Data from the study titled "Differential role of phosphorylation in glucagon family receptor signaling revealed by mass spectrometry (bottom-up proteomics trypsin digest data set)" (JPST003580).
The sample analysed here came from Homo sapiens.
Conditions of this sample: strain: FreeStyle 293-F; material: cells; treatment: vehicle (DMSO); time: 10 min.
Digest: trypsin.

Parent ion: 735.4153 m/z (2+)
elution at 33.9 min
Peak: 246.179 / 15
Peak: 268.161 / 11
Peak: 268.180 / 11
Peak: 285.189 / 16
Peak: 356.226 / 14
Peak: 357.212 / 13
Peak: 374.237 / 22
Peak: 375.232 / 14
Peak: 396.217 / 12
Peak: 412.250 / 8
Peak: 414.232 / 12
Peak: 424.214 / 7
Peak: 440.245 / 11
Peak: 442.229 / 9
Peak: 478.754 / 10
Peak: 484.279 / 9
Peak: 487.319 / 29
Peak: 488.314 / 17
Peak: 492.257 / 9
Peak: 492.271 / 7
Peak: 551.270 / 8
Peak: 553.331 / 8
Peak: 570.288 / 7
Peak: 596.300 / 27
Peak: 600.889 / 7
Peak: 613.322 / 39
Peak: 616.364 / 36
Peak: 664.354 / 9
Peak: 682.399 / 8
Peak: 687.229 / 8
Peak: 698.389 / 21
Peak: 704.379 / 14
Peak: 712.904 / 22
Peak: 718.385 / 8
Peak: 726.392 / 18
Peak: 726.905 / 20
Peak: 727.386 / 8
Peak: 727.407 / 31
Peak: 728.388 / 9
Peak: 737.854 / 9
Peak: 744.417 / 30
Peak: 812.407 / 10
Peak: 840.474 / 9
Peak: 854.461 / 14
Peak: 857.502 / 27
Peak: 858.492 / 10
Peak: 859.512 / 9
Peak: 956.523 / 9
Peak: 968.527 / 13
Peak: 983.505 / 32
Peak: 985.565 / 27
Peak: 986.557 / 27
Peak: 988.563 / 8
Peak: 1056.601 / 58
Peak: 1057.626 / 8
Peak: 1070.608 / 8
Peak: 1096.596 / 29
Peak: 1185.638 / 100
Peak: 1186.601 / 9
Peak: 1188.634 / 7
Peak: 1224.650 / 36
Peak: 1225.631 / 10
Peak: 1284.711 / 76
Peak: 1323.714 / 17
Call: (cam)-KVEAQLQELQVK, probability 90%
Formula: C64H112N18O21; Theoretical neutral mass: 1468.8249 Da; Share of listed intensity explained: 69%; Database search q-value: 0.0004; Organism: Homo sapiens; Neutral mass: 1468.816 Da
Peak labels: y2 246.179; b2-NH3 268.161; b2 285.189; y3-H2O 356.226; y3-NH3 357.212; y3 374.237; b3-H2O 396.217; b3 414.232; internal EAQL 442.229; y8-H2O++ 484.279; y4 487.319; b8++ 492.257; b5-NH3 596.300; b5 613.322; y5 616.364; precursor-NH3++ 726.905; y6-NH3 727.386; precursor-NH3++ 13C 727.407; y6 744.417; y7-NH3 840.474; b7 854.461; y7 857.502; y8-NH3 968.527; b8 983.505; y8 985.565; y9 1056.601; b9 1096.596; y10 1185.638; b10 1224.650; y11 1284.711; b11 1323.714